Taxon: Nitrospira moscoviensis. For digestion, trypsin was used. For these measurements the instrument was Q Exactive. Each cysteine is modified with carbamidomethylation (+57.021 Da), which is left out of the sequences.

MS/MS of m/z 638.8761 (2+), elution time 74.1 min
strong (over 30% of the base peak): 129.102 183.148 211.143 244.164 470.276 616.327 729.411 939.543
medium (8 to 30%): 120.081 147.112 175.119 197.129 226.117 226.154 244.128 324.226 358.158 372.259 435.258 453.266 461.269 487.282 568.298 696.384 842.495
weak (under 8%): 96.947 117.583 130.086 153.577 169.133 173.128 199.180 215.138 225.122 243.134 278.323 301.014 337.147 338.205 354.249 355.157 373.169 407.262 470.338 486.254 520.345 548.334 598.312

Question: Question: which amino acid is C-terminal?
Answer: Lysine [K].

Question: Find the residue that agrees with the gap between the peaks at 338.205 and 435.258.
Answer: The interval measures 97.053 and matches proline (P), residue mass 97.053.

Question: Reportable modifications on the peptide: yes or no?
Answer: Yes, the peptide carries cyclisation to pyroglutamate on the N-terminus.

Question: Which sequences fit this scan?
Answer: [Gln->pyro-Glu]-QLLPLIEDKPK
Probability: 99%

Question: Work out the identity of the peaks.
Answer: 147.112 -> y1; 244.164 -> y2; 372.259 -> y3; 487.282 -> y4; 616.327 -> y5; 729.411 -> y6; 842.495 -> y7; 939.543 -> y8; 470.276 -> y8^2+; 225.122 -> b2; 338.205 -> b3; 435.258 -> b4; 129.102 -> y1-18; 130.086 -> y1-17; 226.154 -> y2-18; 354.249 -> y3-18; 598.312 -> y5-18; 461.269 -> y8-18^2+; 197.129 -> a2; 407.262 -> a4; 183.148 -> int LP-28; 211.143 -> int LP; 215.138 -> int IE-28; 243.134 -> int IE; 244.128 -> int DK; 324.226 -> int LLP; 355.157 -> int EDK-18; 358.158 -> int IED; 373.169 -> int EDK; 453.266 -> int PLIE; 486.254 -> int IEDK; 568.298 -> int PLIED

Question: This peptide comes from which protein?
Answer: Phosphoenolpyruvate mutase (pepM, A0A0K2G853), residues 308 to 318.

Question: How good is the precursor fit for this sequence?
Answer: m/z (calc) = 638.8792; error = -4.8 ppm.

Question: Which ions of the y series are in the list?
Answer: y1, y2, y3, y4, y5, y6, y7 and y8.

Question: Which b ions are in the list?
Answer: b2, b3 and b4.